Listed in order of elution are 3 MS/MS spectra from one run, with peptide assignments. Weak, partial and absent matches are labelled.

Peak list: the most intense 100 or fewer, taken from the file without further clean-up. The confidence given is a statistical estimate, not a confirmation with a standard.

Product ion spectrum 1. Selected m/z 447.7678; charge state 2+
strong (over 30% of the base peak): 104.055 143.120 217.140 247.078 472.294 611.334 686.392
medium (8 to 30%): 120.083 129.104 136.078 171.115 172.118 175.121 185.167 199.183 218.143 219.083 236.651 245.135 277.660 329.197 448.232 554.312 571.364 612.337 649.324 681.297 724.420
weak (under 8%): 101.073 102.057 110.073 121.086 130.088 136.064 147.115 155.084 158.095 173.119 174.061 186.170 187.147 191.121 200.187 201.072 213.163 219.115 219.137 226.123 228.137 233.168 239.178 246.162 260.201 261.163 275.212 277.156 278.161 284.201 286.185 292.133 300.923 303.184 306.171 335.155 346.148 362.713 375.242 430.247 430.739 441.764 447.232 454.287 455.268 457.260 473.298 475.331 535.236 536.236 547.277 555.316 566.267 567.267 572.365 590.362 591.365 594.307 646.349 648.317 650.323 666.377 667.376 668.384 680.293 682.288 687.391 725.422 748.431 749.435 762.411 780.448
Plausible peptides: none found

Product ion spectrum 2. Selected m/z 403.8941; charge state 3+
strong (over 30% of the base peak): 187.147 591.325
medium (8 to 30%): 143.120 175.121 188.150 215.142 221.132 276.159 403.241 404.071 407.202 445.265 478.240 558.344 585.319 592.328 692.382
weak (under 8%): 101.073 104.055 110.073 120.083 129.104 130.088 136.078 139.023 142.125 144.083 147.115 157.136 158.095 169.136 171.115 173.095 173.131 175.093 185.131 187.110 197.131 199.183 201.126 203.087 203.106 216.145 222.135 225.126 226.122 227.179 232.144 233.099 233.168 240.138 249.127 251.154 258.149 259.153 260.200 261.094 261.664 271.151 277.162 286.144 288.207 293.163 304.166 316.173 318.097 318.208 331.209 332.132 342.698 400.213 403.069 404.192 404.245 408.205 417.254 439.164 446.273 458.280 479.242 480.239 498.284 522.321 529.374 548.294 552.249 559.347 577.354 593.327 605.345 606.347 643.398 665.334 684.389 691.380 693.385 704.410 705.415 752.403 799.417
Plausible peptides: none found

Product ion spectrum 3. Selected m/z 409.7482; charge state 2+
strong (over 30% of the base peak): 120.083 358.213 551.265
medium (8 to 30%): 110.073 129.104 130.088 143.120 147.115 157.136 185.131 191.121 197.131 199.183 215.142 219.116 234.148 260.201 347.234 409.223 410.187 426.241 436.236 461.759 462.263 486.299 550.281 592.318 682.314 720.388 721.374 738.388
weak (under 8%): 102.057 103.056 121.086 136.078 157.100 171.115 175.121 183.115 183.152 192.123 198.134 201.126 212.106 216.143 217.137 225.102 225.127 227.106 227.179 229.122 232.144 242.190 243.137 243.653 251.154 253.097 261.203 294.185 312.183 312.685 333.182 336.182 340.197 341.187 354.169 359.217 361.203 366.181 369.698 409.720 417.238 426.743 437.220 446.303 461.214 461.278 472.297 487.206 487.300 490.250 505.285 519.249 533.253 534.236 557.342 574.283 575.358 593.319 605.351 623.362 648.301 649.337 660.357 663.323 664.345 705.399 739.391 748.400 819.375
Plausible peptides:
* IISFPNK, 95%
Modifications: none
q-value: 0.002
Assigned peaks: 120.08 -> Imm-F, 358.21 -> y3+, 147.12 -> y1+, 199.18 -> a2+, 129.10 -> y1-H2O+, 130.09 -> y1-NH3+, 592.32 -> y5+, 121.09 -> Imm-F M+1, 705.40 -> y6+, 227.18 -> b2+, 341.19 -> y3-NH3+, 593.32 -> y5+ M+1, 359.22 -> y3+ M+1, 461.28 -> b4+, 505.29 -> y4+

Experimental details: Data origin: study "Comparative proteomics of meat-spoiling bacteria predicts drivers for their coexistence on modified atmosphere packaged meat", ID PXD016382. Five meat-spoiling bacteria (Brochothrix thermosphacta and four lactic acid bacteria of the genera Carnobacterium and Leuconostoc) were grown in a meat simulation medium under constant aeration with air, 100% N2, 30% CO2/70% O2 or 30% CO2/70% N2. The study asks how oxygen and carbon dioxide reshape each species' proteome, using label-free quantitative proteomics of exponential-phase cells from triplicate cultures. The sample: material: bacterial cells; medium: meat simulation medium; time: exponential growth phase. The peptides result from digestion with trypsin. Fragment spectra were generated by HCD and measured on Q Exactive HF-X.